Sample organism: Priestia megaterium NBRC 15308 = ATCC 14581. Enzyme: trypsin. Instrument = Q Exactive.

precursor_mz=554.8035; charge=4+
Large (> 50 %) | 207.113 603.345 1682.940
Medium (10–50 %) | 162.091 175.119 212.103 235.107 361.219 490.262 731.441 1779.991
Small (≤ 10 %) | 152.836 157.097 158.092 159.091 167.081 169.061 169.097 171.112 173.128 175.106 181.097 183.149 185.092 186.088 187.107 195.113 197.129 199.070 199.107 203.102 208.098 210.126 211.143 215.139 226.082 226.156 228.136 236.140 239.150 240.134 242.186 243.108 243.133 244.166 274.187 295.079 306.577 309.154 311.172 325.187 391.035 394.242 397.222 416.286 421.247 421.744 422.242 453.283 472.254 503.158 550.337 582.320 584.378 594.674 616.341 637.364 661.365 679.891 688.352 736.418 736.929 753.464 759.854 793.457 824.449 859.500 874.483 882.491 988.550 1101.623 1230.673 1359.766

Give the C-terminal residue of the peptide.
Arginine [R].

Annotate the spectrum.
175.119: y1 +R, 274.187: y2 +V, 361.219: y3 +S, 490.262: y4 +E, 603.345: y5 +L, 731.441: y6 +K, 859.500: y7 +Q, 988.550: y8 +E, 1101.623: y9 +L, 1230.673: y10 +E, 679.891: y11++ +K, 736.418: y12++ +L, 793.457: y13++ +N, 1682.940: y14 +P, 1779.991: y15 +P, 661.365: y17+++ +TT, 235.107: b2 +SF, 158.092: y1-NH3, 472.254: y4-H2O, 421.247: y7-H2O++, 421.744: y7-NH3++, 207.113: a2, 169.097: int. SV-H2O, 171.112: int. TP-CO, 175.106: int. TT-CO, 181.097: int. TP-H2O, 185.092: int. TT-H2O, 187.107: int. SV, 195.113: int. PP, 199.107: int. TP, 203.102: int. TT, 212.103: int. PN, 215.139: int. EL-CO, 228.136: int. NL, 242.186: int. LK, 243.133: int. EL, 309.154: int. PPN, 325.187: int. PNL, 422.242: int. PPNL, 453.283: int. PNLK, 550.337: int. PPNLK, 582.320: int. PNLKE

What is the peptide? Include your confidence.
#1 SFTTPPNLKELEQKLESVR [firm]

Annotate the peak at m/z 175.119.
At m/z 175.119 the ion is y1, which denotes the last residue (R), charge 1+.

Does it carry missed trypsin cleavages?
Cleavage was missed after K9 and K14, for a total of 2.

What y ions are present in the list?
y1, y2, y3, y4, y5, y6, y7, y8, y9, y10, y11, y12, y13, y14, y15 and y17.

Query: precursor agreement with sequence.
The computed m/z is 554.8035; the error is therefore 0.0 ppm.